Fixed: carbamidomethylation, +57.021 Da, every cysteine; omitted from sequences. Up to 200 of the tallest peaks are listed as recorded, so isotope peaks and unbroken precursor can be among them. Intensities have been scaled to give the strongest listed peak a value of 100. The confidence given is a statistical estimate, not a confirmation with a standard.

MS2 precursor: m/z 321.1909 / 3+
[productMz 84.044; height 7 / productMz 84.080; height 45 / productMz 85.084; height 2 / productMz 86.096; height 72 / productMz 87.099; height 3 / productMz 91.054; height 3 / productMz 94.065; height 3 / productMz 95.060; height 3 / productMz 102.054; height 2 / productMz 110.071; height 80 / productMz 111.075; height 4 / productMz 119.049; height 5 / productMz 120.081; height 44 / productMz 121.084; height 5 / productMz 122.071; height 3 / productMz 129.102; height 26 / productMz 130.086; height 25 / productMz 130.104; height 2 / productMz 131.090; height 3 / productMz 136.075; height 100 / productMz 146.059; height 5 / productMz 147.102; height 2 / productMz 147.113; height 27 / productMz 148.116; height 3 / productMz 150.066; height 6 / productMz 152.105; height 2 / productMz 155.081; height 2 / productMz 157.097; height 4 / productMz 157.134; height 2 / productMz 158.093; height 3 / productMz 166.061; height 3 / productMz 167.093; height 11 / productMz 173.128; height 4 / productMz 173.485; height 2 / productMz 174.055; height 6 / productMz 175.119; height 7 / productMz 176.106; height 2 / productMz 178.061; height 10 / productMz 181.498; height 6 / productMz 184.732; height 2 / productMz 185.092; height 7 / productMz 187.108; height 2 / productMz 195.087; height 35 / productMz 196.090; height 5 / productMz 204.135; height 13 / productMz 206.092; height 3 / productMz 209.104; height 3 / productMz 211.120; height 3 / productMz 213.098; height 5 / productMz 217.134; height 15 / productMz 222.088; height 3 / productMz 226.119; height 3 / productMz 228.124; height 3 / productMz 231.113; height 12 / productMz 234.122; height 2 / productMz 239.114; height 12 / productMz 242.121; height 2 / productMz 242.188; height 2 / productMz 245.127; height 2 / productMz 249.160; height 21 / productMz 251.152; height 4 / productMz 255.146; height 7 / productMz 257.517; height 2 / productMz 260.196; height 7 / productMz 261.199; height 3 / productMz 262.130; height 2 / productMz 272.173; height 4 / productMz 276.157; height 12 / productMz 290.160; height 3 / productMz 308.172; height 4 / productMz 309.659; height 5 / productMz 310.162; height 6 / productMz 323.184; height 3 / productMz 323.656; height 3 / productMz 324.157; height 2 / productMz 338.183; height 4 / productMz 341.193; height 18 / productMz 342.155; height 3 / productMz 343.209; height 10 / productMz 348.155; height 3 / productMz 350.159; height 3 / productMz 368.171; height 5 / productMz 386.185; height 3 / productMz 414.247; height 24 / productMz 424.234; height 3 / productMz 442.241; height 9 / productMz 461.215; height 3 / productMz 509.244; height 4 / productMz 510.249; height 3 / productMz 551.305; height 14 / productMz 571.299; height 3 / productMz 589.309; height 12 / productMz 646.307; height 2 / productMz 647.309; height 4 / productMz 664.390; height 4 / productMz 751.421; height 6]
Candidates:
1) LPSLHAAPR	high
Chemical formula: C43H72N14O11; Theoretical neutral mass: 960.5505 Da; Intensity explained: 28%; Backbone bonds with an ion: 7 of 8; Species: Toxoplasma gondii; Measured neutral mass: 960.551 Da; Residues the ladder does not order: L1-P2
What each peak is: y1 (175.12); y2 (272.17); y3 (343.21); y4 (414.25); y5 (551.31); y5++ (276.16); y6 (664.39); y7 (751.42); y1-NH3 (158.09); y2-NH3 (255.15); SLH internal (338.18); imm. L/I (86.10); imm. H (110.07); imm. L/I isotope (87.10); imm. H isotope (111.08)

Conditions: The sample analysed here came from Toxoplasma gondii ME49. The sample: strain: ME49; extract: in-gel tryptic digest. Digestion protease: trypsin. Acquisition was done on Orbitrap Eclipse.